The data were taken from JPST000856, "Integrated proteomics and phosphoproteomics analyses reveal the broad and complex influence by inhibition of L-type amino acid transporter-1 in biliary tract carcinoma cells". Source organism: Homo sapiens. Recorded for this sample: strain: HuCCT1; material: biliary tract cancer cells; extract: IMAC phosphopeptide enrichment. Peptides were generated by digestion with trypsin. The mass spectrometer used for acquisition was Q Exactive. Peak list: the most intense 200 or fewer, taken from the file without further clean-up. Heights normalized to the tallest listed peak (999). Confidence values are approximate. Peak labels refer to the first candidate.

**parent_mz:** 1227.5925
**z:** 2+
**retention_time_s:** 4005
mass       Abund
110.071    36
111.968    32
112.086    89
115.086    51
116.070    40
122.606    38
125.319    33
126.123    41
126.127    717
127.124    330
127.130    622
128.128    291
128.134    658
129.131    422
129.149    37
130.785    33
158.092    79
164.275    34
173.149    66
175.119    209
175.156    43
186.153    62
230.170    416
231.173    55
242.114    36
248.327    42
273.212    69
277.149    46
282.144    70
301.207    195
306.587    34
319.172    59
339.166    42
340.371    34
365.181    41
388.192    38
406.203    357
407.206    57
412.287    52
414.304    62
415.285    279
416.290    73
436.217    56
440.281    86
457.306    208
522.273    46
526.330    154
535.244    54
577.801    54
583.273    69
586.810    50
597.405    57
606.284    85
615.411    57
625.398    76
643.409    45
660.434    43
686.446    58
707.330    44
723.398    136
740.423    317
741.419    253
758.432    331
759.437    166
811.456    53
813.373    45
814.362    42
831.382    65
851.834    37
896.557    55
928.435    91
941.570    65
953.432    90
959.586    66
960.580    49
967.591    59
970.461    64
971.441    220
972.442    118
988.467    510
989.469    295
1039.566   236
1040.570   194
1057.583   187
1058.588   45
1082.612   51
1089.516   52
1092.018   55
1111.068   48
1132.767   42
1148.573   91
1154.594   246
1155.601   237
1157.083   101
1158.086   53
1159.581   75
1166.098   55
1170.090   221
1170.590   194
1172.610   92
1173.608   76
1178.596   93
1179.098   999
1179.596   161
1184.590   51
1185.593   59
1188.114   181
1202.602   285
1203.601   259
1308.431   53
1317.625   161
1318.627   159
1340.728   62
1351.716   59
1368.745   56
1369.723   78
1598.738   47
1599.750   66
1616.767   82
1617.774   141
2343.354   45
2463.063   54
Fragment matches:
mz,ion
175.119,y1
319.172,y3
406.203,y4
535.244,y5
606.284,y6
707.330,y7
988.467,y10
1089.516,y11
1202.602,y12
1317.625,y13
1616.767,y16
301.207,b1
457.306,b2
158.092,y1-17
388.192,y4-18
970.461,y10-18
971.441,y10-17
1184.590,y12-18
1599.750,y16-17
440.281,b2-17
526.330,b3-98
625.398,b4-98
740.423,b5-98
811.456,b6-98
1039.566,b8-98
1154.594,b9-98
273.212,a1
1178.596,prec-98^2
282.144,int PPS
583.273,int PPSTAE
112.086,immonium R-17
230.170,tag ion
126.123,reporter ion
126.127,reporter ion
127.124,reporter ion
127.130,reporter ion
128.128,reporter ion
128.134,reporter ion
129.131,reporter ion
231.173,tag ion M+1
407.206,y4 M+1
972.442,y10-17 M+1
989.469,y10 M+1
1040.570,b8-98 M+1
1155.601,b9-98 M+1
1185.593,y12-18 M+1
1203.601,y12 M+1
1318.627,y13 M+1
1617.774,y16 M+1
Call: (tmt)-ARS(ph)VDALDDLTPPSTAESGSR (confidence 99%)
Modified residues: a TMT 6/10/11-plex tag on the N-terminus and phosphorylation on S3
Explained intensity: 59%
Bond coverage: 13 of 20
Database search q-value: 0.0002
Neutral mass: 2453.170 Da
Order not fixed by the main ion series: S3-D5, A6-D8, P12-S14, G19-S20